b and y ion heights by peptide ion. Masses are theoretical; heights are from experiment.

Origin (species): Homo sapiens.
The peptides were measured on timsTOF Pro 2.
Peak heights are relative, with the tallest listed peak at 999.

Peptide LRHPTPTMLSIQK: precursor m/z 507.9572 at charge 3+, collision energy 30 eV
mz:270.192 ab:830 b2; mz:275.171 ab:86 y2; mz:303.180 ab:999 b5++; mz:407.251 ab:958 b3; mz:459.260 ab:677 y8++; mz:467.750 ab:559 b8++
mz:475.287 ab:587 y4; mz:504.304 ab:89 b4; mz:588.372 ab:390 y5; mz:605.352 ab:274 b5; mz:719.412 ab:348 y6; mz:803.452 ab:380 b7
mz:820.460 ab:405 y7; mz:917.512 ab:469 y8; mz:934.493 ab:322 b8; mz:1018.560 ab:370 y9; mz:1134.609 ab:306 b10

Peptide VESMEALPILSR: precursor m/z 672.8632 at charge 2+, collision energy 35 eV
mz:316.150 ab:867 b3; mz:375.235 ab:420 y3; mz:576.233 ab:214 b5; mz:585.372 ab:999 y5; mz:647.271 ab:412 b6; mz:698.456 ab:513 y6
mz:760.355 ab:253 b7; mz:769.493 ab:424 y7; mz:898.536 ab:323 y8; mz:1029.576 ab:303 y9; mz:1116.608 ab:260 y10

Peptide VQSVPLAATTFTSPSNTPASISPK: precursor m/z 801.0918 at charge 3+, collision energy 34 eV
mz:228.134 ab:347 b2; mz:315.166 ab:258 b3; mz:331.198 ab:543 y3; mz:350.205 ab:157 y7++; mz:414.235 ab:809 b4; mz:444.282 ab:168 y4
mz:511.287 ab:232 b5; mz:549.793 ab:999 y11++; mz:593.309 ab:601 y12++; mz:602.351 ab:185 y6; mz:643.833 ab:347 y13++; mz:695.409 ab:288 b7
mz:699.404 ab:313 y7; mz:717.367 ab:386 y14++; mz:766.446 ab:490 b8; mz:800.451 ab:437 y8; mz:818.415 ab:434 y16++; mz:853.933 ab:375 y17++
mz:867.493 ab:232 b9; mz:889.452 ab:252 y18++; mz:914.494 ab:243 y9; mz:968.541 ab:364 b10; mz:994.520 ab:369 y20++; mz:1001.526 ab:199 y10
mz:1044.055 ab:437 y21++; mz:1098.579 ab:243 y11; mz:1185.611 ab:213 y12; mz:1286.659 ab:302 y13; mz:1433.727 ab:221 y14

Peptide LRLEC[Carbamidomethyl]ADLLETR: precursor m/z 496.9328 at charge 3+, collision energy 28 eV
mz:276.167 ab:513 y2; mz:336.679 ab:536 b5++; mz:405.209 ab:323 y3; mz:429.711 ab:885 b7++; mz:512.319 ab:794 b4; mz:518.293 ab:722 y4
mz:607.316 ab:410 b10++; mz:631.377 ab:433 y5; mz:672.350 ab:646 b5; mz:688.354 ab:855 y11++; mz:743.387 ab:528 b6; mz:746.404 ab:528 y6
mz:817.441 ab:623 y7; mz:858.414 ab:999 b7; mz:971.498 ab:133 b8

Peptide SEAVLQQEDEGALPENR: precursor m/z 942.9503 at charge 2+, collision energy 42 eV
mz:288.119 ab:705 b3; mz:289.162 ab:658 y2; mz:387.187 ab:653 b4; mz:418.204 ab:312 y3; mz:500.271 ab:374 b5; mz:515.257 ab:739 y4
mz:628.330 ab:999 b6; mz:628.341 ab:426 y5; mz:699.378 ab:232 y6; mz:756.389 ab:554 b7; mz:756.400 ab:710 y7; mz:1000.458 ab:369 b9
mz:1000.469 ab:829 y9; mz:1129.501 ab:346 b10; mz:1129.512 ab:246 y10; mz:1257.559 ab:350 b12; mz:1257.571 ab:289 y11; mz:1370.643 ab:682 b13
mz:1385.629 ab:383 y12; mz:1498.713 ab:185 y13

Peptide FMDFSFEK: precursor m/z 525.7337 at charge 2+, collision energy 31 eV
mz:276.155 ab:860 y2; mz:394.143 ab:46 b3; mz:423.224 ab:667 y3; mz:510.256 ab:702 y4; mz:657.324 ab:640 y5; mz:772.351 ab:999 y6
mz:903.392 ab:424 y7

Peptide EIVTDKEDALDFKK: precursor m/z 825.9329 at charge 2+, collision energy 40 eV
mz:275.208 ab:733 y2; mz:422.276 ab:517 y3; mz:443.250 ab:582 b4; mz:537.303 ab:442 y4; mz:558.277 ab:517 b5; mz:650.387 ab:999 y5
mz:721.424 ab:402 y6; mz:815.415 ab:592 b7; mz:836.451 ab:587 y7; mz:965.494 ab:693 y8; mz:1093.589 ab:914 y9; mz:1309.663 ab:452 y11
mz:1408.732 ab:487 y12

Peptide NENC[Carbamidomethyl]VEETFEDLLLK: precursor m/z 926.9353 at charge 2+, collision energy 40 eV
mz:244.093 ab:633 b2; mz:260.197 ab:919 y2; mz:518.166 ab:793 b4; mz:601.392 ab:813 y5; mz:617.235 ab:999 b5; mz:730.435 ab:666 y6
mz:746.277 ab:779 b6; mz:875.320 ab:653 b7; mz:877.503 ab:686 y7; mz:978.551 ab:546 y8; mz:1107.593 ab:952 y9; mz:1236.636 ab:500 y10